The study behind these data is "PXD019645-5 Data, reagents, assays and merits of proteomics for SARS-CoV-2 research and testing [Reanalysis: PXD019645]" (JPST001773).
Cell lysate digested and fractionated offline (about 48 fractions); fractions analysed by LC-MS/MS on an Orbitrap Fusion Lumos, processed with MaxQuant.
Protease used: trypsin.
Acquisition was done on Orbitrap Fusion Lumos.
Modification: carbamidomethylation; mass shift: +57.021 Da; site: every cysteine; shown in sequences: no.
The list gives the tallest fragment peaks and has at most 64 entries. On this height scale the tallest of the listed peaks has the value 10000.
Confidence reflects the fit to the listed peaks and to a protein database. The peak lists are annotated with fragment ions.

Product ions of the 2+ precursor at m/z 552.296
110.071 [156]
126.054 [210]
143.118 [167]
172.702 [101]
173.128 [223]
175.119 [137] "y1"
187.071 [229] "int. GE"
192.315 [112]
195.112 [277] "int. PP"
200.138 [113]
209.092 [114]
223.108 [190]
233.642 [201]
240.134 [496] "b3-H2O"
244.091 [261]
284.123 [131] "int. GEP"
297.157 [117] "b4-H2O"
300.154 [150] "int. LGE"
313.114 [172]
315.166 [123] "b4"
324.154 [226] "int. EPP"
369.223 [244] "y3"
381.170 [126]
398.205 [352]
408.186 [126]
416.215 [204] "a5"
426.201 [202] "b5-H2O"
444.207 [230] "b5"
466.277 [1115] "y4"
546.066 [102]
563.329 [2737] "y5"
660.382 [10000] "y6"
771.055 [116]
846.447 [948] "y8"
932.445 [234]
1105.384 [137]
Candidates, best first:
1. GSLGEPPPPPR (very strong, 99%)
Modified residues: none | Formula: C49H78N14O15 | Monoisotopic mass: 1102.5771 Da | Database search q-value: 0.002